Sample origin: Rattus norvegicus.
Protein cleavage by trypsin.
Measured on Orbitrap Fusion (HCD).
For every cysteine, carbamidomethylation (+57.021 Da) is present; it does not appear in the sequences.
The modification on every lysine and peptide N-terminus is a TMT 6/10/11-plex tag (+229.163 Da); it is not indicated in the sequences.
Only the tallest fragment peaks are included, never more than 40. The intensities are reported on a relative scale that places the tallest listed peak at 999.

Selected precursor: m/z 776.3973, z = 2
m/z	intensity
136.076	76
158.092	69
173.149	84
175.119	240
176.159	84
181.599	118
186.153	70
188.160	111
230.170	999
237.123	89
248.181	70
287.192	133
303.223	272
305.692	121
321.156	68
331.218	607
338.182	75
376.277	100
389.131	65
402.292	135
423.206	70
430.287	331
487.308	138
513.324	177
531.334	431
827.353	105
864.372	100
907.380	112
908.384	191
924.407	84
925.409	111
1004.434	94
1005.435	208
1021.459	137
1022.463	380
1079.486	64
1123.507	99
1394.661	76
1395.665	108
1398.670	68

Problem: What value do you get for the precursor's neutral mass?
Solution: It is 1550.780 Da, since (m/z − 1.00728) × 2 gives that value.

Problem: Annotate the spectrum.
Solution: [(175.119, "y1+ +R"), (338.182, "y2+ +Y"), (827.353, "y6+"), (924.407, "y7+ +P"), (1021.459, "y8+ +P"), (331.218, "b1+ +T"), (430.287, "b2+ +V"), (531.334, "b3+ +T"), (158.092, "y1-NH3+"), (321.156, "y2-NH3+"), (907.380, "y7-NH3+"), (1004.434, "y8-NH3+"), (513.324, "b3-H2O+"), (303.223, "a1+"), (402.292, "a2+"), (389.131, "int. PMC"), (423.206, "int. PPPM"), (136.076, "Imm-Y"), (230.170, "tag ion")]

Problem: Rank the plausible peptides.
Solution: TVTPPPMCTYR (confidence 99%)